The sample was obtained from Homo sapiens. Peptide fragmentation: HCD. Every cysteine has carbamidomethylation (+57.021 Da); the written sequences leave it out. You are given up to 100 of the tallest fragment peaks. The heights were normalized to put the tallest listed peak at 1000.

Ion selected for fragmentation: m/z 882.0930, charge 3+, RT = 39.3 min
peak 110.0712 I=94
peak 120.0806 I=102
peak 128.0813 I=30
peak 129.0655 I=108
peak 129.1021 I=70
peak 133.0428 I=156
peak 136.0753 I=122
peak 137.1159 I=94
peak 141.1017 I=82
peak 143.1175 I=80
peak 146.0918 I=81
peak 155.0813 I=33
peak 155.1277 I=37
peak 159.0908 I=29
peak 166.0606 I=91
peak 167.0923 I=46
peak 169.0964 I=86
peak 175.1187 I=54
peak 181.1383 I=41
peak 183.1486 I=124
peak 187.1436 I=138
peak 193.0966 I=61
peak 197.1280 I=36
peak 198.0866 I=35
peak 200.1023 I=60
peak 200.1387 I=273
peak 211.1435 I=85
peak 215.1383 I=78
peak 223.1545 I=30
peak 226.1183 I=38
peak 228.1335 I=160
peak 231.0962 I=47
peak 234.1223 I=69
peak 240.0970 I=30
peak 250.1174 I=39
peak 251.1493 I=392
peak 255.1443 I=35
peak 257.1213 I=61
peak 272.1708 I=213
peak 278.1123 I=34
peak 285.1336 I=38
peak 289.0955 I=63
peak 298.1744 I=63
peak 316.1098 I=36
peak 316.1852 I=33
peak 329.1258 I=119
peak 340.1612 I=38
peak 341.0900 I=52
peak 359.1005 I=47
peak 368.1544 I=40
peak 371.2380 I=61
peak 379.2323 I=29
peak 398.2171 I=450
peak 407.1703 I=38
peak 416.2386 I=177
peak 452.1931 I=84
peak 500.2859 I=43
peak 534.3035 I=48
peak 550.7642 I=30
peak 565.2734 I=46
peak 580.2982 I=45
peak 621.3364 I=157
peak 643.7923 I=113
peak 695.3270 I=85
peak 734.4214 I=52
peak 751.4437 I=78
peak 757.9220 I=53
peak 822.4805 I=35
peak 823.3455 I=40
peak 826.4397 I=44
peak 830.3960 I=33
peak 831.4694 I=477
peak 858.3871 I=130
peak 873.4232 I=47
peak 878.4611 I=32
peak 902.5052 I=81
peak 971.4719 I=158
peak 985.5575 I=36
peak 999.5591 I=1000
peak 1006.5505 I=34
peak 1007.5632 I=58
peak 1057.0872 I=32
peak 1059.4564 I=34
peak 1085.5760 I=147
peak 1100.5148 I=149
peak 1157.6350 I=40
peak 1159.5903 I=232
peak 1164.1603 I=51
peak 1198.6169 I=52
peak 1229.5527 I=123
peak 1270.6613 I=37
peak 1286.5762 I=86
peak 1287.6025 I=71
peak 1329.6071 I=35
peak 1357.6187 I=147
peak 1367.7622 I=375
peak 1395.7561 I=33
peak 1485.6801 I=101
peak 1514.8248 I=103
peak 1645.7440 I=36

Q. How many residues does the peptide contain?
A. Length: 23 residues.

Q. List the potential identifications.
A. RGIACHYLEEGAQCPAPLSYVPR (confidence 90%)

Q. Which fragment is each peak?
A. 175.12 -> y1 | 272.17 -> y2 | 371.24 -> y3 | 534.30 -> y4 | 621.34 -> y5 | 734.42 -> y6 | 831.47 -> y7 | 416.24 -> y7++ | 902.51 -> y8 | 999.56 -> y9 | 500.29 -> y9++ | 1159.59 -> y10 | 580.30 -> y10++ | 695.33 -> b6 | 858.39 -> b7 | 971.47 -> b8 | 1100.51 -> b9 | 550.76 -> b9++ | 1229.55 -> b10 | 1286.58 -> b11 | 643.79 -> b11++ | 1357.62 -> b12 | 1485.68 -> b13 | 1645.74 -> b14 | 255.14 -> y2-NH3 | 129.07 -> int. GA | 141.10 -> int. PA-CO | 169.10 -> int. PA | 183.15 -> int. PL-CO | 197.13 -> int. VP | 200.10 -> int. AQ | 211.14 -> int. PL | 257.12 -> int. GAQ | 289.10 -> int. QC | 298.17 -> int. PLS | 316.11 -> int. EEG | 329.13 -> int. CPA | 379.23 -> int. PAPL | 110.07 -> Imm-H | 133.04 -> Imm-C(cam) | 136.08 -> Imm-Y

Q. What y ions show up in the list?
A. y1, y2, y3, y4, y5, y6, y7, y8, y9 and y10.

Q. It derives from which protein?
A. UDP-glucuronosyltransferase 1A8 (UGT1A8, Q9HAW9), residues 170 to 192.